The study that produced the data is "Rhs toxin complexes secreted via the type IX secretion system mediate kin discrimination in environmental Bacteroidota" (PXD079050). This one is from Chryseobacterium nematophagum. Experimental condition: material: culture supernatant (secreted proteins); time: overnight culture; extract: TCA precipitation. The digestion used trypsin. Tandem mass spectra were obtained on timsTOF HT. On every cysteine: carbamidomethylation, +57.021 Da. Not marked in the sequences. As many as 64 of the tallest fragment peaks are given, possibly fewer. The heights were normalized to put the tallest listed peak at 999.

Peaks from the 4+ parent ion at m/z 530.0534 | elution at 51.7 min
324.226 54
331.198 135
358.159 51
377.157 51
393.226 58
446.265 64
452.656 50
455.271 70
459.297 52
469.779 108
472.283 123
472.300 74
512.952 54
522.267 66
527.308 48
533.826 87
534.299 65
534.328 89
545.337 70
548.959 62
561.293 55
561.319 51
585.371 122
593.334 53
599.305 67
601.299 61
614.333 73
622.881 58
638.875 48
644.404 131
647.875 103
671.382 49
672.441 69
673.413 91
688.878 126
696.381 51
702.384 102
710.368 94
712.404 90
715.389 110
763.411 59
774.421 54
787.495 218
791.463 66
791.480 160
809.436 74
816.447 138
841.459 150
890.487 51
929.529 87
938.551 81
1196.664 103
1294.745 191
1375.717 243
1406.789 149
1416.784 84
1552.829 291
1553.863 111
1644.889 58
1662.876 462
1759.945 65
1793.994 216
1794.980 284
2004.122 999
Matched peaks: 2004.122 y17+; 1662.876 y14-H2O+; 1552.829 y13+; 1793.994 y15+; 1294.745 y11+; 791.480 y7+; 1406.789 y12-NH3+; 331.198 y3+; 644.404 y6+; 469.779 y8++; 647.875 y11++; 712.404 y12++; 534.328 y9++ isotope; 533.826 y9++; 938.551 y8+; 324.226 b3+; 459.297 y4+; 358.159 internal-EEV; 638.875 y11-H2O++
Best hit: IPIIQEEVEKFFGKKPSK
Estimated confidence: 0.99
Lower-ranked matches: none in contention
Mods: none | Elemental formula: C100H161N23O27 | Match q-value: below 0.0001 | Neutral mass: 2116.184 Da | Residues whose order the peaks leave open: P2-I3, I4-Q5, V8-E9, G13-K14, P16-K18